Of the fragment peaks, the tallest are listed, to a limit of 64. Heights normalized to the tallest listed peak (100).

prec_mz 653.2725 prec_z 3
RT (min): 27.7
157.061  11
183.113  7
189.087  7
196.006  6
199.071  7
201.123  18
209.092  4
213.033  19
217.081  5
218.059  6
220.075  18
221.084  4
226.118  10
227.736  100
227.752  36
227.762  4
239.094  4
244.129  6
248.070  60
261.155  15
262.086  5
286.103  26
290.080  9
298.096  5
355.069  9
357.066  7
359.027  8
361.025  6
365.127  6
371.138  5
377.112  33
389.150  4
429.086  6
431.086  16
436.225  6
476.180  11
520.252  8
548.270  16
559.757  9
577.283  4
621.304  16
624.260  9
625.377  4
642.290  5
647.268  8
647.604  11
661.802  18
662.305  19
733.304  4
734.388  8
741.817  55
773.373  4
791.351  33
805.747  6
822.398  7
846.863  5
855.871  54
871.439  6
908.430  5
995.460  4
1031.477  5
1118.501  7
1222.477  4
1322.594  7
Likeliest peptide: SC(+57.02)EVC(+57.02)GFSC(+57.02)HITC(+57.02)VNK, probability 0.99
Formula: C78H124N24O27S4
Monoisotopic mass: 1956.7951 Da
Error: +0.3 ppm
Intensity explained: 55%
Bond coverage: 12 of 15
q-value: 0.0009
Precursor neutral mass: 1956.796 Da
Specificity: one end was not made by the enzyme
Residues whose order the peaks leave open: G6-F7, C13-V14, N15-K16
Annotation: y2 +NK = 261.16; y4 +C(+57.02)V = 520.25; y5 +T = 621.30; y6 +I = 734.39; y7 +H = 871.44; y7(2+) = 436.23; y8 +C(+57.02) = 1031.48; y9 +S = 1118.50; y9(2+) = 559.76; y11 +GF = 1322.59; y11(2+) = 661.80; y12(2+) +C(+57.02) = 741.82; y13(2+) +V = 791.35; y14(2+) +E = 855.87; y15(3+) +C(+57.02) = 624.26; b2 +SC(+57.02) = 248.07; b3 +E = 377.11; b4 +V = 476.18; y2-NH3 = 244.13; y12-NH3(2+) = 733.30; y14-H2O(2+) = 846.86; a2 = 220.08; prec-H2O(3+) = 647.27; internal C(+57.02)G = 218.06; internal TC(+57.02) = 262.09; internal C(+57.02)E = 290.08; internal C(+57.02)H = 298.10; internal C(+57.02)GF = 365.13; internal C(+57.02)EV-H2O = 371.14; internal C(+57.02)EV = 389.15; prec-H2O(3+) M+1 = 647.60; y11(2+) M+1 = 662.31

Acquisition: Protease: trypsin. Fragmentation was carried out by HCD.